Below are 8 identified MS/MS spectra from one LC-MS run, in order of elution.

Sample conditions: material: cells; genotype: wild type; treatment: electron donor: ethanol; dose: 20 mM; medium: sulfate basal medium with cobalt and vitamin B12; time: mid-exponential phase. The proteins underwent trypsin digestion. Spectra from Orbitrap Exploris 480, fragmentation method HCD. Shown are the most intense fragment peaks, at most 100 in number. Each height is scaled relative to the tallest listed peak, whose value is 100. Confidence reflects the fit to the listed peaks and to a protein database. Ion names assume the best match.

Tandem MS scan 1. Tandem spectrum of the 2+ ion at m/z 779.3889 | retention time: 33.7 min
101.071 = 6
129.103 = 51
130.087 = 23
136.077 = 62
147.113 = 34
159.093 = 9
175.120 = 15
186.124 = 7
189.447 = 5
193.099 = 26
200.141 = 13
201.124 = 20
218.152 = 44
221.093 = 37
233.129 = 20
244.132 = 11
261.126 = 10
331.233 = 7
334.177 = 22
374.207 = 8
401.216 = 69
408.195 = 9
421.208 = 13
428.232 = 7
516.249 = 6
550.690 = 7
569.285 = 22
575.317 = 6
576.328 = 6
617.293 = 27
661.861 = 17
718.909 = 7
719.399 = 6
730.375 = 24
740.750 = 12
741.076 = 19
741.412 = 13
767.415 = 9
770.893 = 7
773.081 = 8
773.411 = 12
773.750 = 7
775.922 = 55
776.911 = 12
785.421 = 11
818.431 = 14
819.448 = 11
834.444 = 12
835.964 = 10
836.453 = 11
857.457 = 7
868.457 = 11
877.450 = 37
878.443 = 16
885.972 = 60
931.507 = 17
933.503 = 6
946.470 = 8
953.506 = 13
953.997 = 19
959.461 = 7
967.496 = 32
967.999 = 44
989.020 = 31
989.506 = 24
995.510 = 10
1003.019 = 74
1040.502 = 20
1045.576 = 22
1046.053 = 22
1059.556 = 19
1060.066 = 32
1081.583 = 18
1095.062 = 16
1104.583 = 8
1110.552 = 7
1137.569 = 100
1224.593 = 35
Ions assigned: 136.08 [immonium Y] | 175.12 [y(1)] | 193.10 [a(2)] | 221.09 [b(2)] | 334.18 [b(3)] | 401.22 [y(3)] | 408.20 [internal PYF] | 421.21 [b(4)] | 569.29 [y(9)(2+)] | 617.29 [y(5)] | 730.38 [y(6)] | 877.45 [y(7)] | 1040.50 [y(8)] | 1137.57 [y(9)] | 1224.59 [y(10)]
Plausible peptides:
- GYLSPYFITDPER [confident]
Modifications: none; Theoretical neutral mass: 1556.7511 Da; Share of listed intensity explained: 32%; Backbone bonds with an ion: 9 of 12

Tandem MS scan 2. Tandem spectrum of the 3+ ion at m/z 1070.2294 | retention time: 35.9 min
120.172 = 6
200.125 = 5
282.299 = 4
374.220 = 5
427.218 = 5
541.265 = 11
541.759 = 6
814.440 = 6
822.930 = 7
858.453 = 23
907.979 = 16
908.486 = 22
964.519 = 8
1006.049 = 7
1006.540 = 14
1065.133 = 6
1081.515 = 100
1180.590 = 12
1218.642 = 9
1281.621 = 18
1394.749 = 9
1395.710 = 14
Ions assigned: 374.22 [y(3)] | 427.22 [internal EPVT] | 541.27 [y(9)(2+)] | 822.93 [b(15)(2+)] | 858.45 [b(16)(2+)] | 907.98 [b(17)(2+)] | 908.49 [b(17)(2+) isotope] | 964.52 [b(18)(2+)] | 1006.05 [b(19)-H2O(2+)] | 1006.54 [b(19)-NH3(2+)] | 1081.52 [y(9)] | 1180.59 [y(10)] | 1218.64 [b(11)] | 1281.62 [y(11)]
Plausible peptides:
- LKKDAEAYLGEPVTEAVITVPAYFNDAQR [probable]
Modifications: none; Theoretical neutral mass: 3207.6452 Da; Share of listed intensity explained: 82%; Backbone bonds with an ion: 8 of 28

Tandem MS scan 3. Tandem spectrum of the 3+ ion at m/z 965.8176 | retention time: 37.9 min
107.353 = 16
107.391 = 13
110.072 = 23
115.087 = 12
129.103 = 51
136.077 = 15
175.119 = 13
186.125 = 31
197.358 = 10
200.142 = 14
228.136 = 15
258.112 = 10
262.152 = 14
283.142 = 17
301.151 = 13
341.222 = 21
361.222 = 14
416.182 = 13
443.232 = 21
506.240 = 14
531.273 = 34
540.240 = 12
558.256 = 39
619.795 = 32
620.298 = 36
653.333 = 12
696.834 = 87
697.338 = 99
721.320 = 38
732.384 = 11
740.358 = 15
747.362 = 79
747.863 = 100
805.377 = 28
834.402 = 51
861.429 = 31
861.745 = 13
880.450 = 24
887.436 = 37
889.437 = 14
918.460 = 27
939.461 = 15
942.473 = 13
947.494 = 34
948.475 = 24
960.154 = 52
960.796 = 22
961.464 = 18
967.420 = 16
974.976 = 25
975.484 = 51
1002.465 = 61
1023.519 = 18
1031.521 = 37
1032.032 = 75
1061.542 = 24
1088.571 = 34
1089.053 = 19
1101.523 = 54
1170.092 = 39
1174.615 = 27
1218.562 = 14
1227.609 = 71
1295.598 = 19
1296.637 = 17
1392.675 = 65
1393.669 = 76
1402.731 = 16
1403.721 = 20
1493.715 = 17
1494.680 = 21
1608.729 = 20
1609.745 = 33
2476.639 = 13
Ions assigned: 110.07 [immonium H] | 115.09 [a(2)] | 136.08 [immonium Y] | 175.12 [y(1)] | 186.13 [internal GK] | 200.14 [internal LN-CO] | 228.14 [internal LN] | 258.11 [b(3)] | 262.15 [y(2)] | 301.15 [internal DGK] | 341.22 [internal ILN] | 361.22 [y(3)] | 416.18 [internal DGKD] | 443.23 [b(5)] | 506.24 [internal PGHVD] | 531.27 [b(10)(2+)] | 540.24 [b(6)-H2O] | 558.26 [b(6)] | 619.80 [y(10)(2+)] | 620.30 [y(10)(2+) isotope] | 653.33 [y(5)] | 696.83 [y(12)(2+)] | 697.34 [y(12)(2+) isotope] | 721.32 [b(7)] | 740.36 [y(6)] | 747.36 [y(13)(2+)] | 747.86 [y(13)(2+) isotope] | 834.40 [b(8)] | 861.43 [y(15)(2+)] | 887.44 [y(7)] | 889.44 [b(17)-NH3(2+)] | 918.46 [y(24)(3+)] | 947.49 [b(9)] | 960.15 [prec-NH3(3+)] | 974.98 [y(17)(2+)] | 975.48 [y(17)(2+) isotope] | 1002.47 [y(8)] | 1031.52 [y(18)(2+)] | 1032.03 [y(18)(2+) isotope] | 1061.54 [b(10)] | 1101.52 [y(9)] | 1174.62 [b(11)] | 1295.60 [y(11)] | 1392.68 [y(12)] | 1393.67 [y(12) isotope] | 1402.73 [b(13)] | 1403.72 [y(25)-H2O(2+)] | 1493.72 [y(13)] | 1608.73 [y(14)] | 1609.75 [y(14) isotope]
Plausible peptides:
- AADGKDYILNLIDTPGHVDFSYEVSR [confident]
Modifications: none; Theoretical neutral mass: 2894.4087 Da; Share of listed intensity explained: 76%; Backbone bonds with an ion: 22 of 25

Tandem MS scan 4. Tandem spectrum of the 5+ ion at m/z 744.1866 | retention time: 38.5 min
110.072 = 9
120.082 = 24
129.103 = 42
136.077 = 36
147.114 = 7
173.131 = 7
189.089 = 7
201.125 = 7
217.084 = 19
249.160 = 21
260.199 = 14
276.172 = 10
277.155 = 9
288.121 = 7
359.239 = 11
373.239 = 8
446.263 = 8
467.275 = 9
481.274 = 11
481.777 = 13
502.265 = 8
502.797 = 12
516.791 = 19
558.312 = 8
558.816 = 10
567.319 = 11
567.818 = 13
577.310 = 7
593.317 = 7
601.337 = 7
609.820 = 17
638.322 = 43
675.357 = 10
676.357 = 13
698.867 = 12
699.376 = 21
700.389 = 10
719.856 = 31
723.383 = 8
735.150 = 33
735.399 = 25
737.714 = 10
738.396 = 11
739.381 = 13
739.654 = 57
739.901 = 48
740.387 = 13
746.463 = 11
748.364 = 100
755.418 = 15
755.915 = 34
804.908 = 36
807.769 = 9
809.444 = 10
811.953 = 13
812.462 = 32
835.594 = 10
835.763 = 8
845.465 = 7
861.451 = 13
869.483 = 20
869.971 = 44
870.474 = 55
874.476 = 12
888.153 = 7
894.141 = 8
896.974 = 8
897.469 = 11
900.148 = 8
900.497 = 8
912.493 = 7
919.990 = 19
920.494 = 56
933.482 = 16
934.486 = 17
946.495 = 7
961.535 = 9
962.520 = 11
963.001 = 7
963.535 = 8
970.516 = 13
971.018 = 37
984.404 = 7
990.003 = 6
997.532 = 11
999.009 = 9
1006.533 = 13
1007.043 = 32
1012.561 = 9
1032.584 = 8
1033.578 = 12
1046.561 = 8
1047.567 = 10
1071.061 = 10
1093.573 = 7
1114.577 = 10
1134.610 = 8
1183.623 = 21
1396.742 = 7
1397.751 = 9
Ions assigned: 110.07 [immonium H] | 136.08 [immonium Y] | 249.16 [a(2)] | 277.16 [b(2)] | 502.27 [y(9)(2+)] | 601.34 [y(5)] | 609.82 [y(11)(2+)] | 638.32 [y(12)(2+)] | 719.86 [y(13)(2+)] | 738.40 [y(6)] | 748.36 [y(14)(2+)] | 804.91 [y(15)(2+)] | 809.44 [y(7)] | 861.45 [y(16)(2+)] | 896.97 [y(17)(2+)] | 897.47 [y(17)(2+) isotope] | 946.50 [y(8)] | 963.00 [b(17)(2+)] | 984.40 [b(8)] | 990.00 [b(18)-NH3(2+)] | 1114.58 [y(10)-NH3]
Plausible peptides:
- IYYDQDADLSLLADKTVAIIGYGSQGHAHAQNLR [probable]
Modifications: none; Theoretical neutral mass: 3715.8594 Da; Share of listed intensity explained: 25%; Backbone bonds with an ion: 14 of 33
Another precursor seems to contribute: FKKEIVSEATTDLINVHINEIMGELK (4+, m/z 743.66): 147.11 [y(1)] | 260.20 [y(2)] | 276.17 [b(2)] | 446.26 [y(4)] | 933.48 [y(8)] | 961.54 [b(8)] | 1032.58 [b(9)] | 1046.56 [y(9)] | 1183.62 [y(10)] | 1396.74 [y(12)]

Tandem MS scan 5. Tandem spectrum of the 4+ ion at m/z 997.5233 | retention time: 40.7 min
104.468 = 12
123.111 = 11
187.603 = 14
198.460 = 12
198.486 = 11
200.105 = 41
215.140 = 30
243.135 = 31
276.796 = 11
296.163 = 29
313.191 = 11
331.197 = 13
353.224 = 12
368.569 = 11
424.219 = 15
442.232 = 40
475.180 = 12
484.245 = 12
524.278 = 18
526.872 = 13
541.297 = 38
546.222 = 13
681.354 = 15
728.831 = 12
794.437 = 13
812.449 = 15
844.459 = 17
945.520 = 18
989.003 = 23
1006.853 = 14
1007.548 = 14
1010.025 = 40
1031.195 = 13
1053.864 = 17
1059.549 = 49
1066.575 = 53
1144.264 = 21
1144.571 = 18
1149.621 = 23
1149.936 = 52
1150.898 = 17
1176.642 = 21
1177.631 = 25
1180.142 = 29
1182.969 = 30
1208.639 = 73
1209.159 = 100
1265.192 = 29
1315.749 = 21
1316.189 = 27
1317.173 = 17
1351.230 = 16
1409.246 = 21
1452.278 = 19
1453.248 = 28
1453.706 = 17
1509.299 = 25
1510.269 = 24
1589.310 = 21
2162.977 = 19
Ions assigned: 215.14 [a(2)] | 243.14 [b(2)] | 296.16 [b(3)-H2O] | 313.19 [internal IAQ] | 424.22 [b(4)-H2O] | 442.23 [b(4)] | 524.28 [b(5)-NH3] | 541.30 [b(5)] | 681.35 [b(7)-H2O] | 794.44 [b(8)-H2O] | 812.45 [b(8)] | 945.52 [y(9)] | 1010.03 [y(19)(2+)] | 1066.58 [y(20)(2+)] | 1149.62 [y(34)(3+)] | 1176.64 [y(23)-CH4SO(2+)] | 1180.14 [y(22)(2+)] | 1208.64 [y(23)(2+)] | 1265.19 [y(24)(2+)] | 1351.23 [y(26)(2+)] | 1452.28 [y(28)(2+)] | 1509.30 [y(29)(2+)]
Plausible peptides:
- EIAQVGTISANSDATIGNIIAEAM(ox)NKVGKEGVITVEEAK [probable]
Modifications: oxidation on M24; Theoretical neutral mass: 3986.0518 Da; Share of listed intensity explained: 42%; Backbone bonds with an ion: 13 of 38

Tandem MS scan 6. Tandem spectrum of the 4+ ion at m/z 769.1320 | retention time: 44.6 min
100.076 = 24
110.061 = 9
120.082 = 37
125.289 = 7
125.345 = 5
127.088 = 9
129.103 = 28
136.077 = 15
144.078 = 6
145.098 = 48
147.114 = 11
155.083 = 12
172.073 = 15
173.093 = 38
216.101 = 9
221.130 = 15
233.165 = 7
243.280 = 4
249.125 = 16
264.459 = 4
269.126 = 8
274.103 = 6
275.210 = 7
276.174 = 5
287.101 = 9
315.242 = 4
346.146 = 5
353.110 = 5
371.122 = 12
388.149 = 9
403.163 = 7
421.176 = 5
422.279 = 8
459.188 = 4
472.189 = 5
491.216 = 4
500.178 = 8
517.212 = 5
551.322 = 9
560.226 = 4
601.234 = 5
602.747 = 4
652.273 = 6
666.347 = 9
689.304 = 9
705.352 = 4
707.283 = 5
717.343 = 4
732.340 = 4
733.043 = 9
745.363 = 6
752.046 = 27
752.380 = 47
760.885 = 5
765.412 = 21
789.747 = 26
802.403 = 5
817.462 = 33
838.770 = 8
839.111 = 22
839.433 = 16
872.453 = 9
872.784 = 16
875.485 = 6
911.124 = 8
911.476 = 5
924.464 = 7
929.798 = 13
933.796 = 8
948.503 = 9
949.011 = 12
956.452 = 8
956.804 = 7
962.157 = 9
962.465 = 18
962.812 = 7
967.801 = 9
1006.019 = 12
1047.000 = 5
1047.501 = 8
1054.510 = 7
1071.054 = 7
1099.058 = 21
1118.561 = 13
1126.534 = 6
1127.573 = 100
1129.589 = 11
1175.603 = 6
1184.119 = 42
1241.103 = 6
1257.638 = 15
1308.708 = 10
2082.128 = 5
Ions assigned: 120.08 [immonium F] | 129.10 [y(1)-H2O] | 136.08 [immonium Y] | 144.08 [internal NG-CO] | 145.10 [a(2)] | 147.11 [y(1)] | 155.08 [b(2)-H2O] | 172.07 [internal NG] | 173.09 [b(2)] | 216.10 [internal TN] | 221.13 [internal TF-CO] | 249.13 [internal TF] | 269.13 [b(3)-H2O] | 274.10 [internal GDT] | 275.21 [y(2)] | 276.17 [internal FK] | 287.10 [internal NGD] | 388.15 [internal TNGD] | 421.18 [internal GDTF] | 422.28 [y(3)] | 459.19 [b(5)] | 491.22 [internal VDEF] | 551.32 [y(4)] | 560.23 [b(6)] | 666.35 [y(5)] | 689.30 [b(7)-H2O] | 733.04 [y(18)(3+)] | 752.05 [y(19)(3+)] | 752.38 [y(19)(3+) isotope] | 765.41 [y(6)] | 789.75 [y(20)(3+)] | 817.46 [y(13)(2+)] | 838.77 [y(21)(3+)] | 839.11 [y(21)(3+) isotope] | 872.45 [y(22)(3+)] | 872.78 [y(22)(3+) isotope] | 929.80 [y(24)(3+)] | 948.50 [y(15)(2+)] | 949.01 [y(15)(2+) isotope] | 967.80 [y(25)(3+)] | 1006.02 [y(16)(2+)] | 1099.06 [y(18)(2+)] | 1118.56 [y(19)-H2O(2+)] | 1127.57 [y(19)(2+)] | 1175.60 [y(20)-NH3(2+)] | 1184.12 [y(20)(2+)] | 1257.64 [y(21)(2+)]
Plausible peptides:
- ATNGDTFLGGEDFDHRVISYLVDEFKK [confident]
Modifications: none; Theoretical neutral mass: 3072.4829 Da; Share of listed intensity explained: 71%; Backbone bonds with an ion: 16 of 26

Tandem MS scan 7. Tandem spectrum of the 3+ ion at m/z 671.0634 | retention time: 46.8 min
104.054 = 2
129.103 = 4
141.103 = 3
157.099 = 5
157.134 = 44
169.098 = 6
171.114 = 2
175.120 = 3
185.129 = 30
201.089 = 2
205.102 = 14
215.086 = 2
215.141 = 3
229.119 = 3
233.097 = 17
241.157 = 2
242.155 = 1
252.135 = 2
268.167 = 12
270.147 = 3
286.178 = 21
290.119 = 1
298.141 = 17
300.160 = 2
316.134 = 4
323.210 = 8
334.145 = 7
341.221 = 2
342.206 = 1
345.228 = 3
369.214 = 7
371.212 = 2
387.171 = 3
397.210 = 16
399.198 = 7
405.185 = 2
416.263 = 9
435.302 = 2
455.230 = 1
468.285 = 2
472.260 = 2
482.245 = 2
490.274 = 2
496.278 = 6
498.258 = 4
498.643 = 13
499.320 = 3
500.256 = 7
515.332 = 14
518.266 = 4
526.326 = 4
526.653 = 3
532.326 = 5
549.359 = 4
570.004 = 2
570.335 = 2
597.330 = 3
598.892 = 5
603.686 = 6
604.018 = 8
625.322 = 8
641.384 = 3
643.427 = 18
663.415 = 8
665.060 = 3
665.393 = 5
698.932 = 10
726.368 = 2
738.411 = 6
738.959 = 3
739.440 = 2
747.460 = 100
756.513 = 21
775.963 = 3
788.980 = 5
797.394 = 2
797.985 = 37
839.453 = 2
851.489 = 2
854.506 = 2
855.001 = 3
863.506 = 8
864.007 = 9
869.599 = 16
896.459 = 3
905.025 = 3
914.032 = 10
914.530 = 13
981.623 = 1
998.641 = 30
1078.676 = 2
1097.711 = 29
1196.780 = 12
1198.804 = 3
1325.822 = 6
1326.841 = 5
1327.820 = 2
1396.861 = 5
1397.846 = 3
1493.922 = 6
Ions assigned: 104.05 [immonium M] | 141.10 [internal PA-CO] | 157.13 [a(2)] | 169.10 [internal PA] | 171.11 [internal VA] | 175.12 [y(1)] | 185.13 [b(2)] | 201.09 [internal AE] | 205.10 [internal TM-CO] | 215.09 [internal TM-H2O] | 215.14 [internal LT] | 229.12 [internal EV] | 233.10 [internal TM] | 252.14 [internal TPA-H2O] | 268.17 [b(3)-H2O] | 270.15 [internal TPA] | 286.18 [b(3)] | 298.14 [internal PAE] | 300.16 [internal AEV] | 316.13 [internal TMT-H2O] | 334.15 [internal TMT] | 341.22 [internal VAGL] | 342.21 [internal VEI] | 345.23 [y(3)] | 397.21 [internal PAEV] | 416.26 [y(4)] | 435.30 [y(8)(2+)] | 490.27 [a(5)] | 496.28 [internal PAEVV] | 500.26 [b(5)-H2O] | 515.33 [y(5)] | 518.27 [b(5)] | 549.36 [y(10)(2+)] | 598.89 [y(11)(2+)] | 625.32 [internal PAEVVE] | 643.43 [y(6)] | 663.42 [y(12)(2+)] | 665.06 [prec-H2O(3+)] | 665.39 [prec-NH3(3+)] | 698.93 [y(13)(2+)] | 747.46 [y(14)(2+)] | 756.51 [y(7)] | 788.98 [y(15)-H2O(2+)] | 797.39 [b(8)-H2O] | 797.99 [y(15)(2+)] | 854.51 [y(16)-H2O(2+)] | 855.00 [y(16)-H2O(2+) isotope] | 863.51 [y(16)(2+)] | 864.01 [y(16)(2+) isotope] | 869.60 [y(8)] | 896.46 [b(9)-H2O] | 905.03 [y(17)-H2O(2+)] | 914.03 [y(17)(2+)] | 914.53 [y(17)(2+) isotope] | 981.62 [y(9)-NH3] | 998.64 [y(9)] | 1097.71 [y(10)] | 1196.78 [y(11)] | 1325.82 [y(12)] | 1396.86 [y(13)] | 1493.92 [y(14)]
Plausible peptides:
- ALTMTPAEVVEIIKVAGLR [confident]
Modifications: none; Theoretical neutral mass: 2010.1547 Da; Share of listed intensity explained: 82%; Backbone bonds with an ion: 16 of 18

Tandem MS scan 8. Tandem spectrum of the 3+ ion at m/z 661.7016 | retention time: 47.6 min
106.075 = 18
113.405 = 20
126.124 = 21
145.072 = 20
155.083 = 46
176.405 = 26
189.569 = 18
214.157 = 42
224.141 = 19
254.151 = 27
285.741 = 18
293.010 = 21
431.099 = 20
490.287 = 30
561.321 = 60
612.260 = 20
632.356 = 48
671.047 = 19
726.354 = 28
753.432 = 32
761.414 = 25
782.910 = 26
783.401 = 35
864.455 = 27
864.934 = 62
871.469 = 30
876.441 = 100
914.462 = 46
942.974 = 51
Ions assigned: 214.16 [a(2)] | 224.14 [b(2)-H2O] | 490.29 [y(4)] | 561.32 [y(5)] | 632.36 [y(6)] | 761.41 [y(7)] | 782.91 [b(15)(2+)] | 864.46 [b(8)-NH3] | 871.47 [y(16)(2+)] | 876.44 [y(8)]
Plausible peptides:
- QLPDKAIDLIDEAAAMIR [probable]
Modifications: none; Theoretical neutral mass: 1982.0507 Da; Share of listed intensity explained: 43%; Backbone bonds with an ion: 7 of 17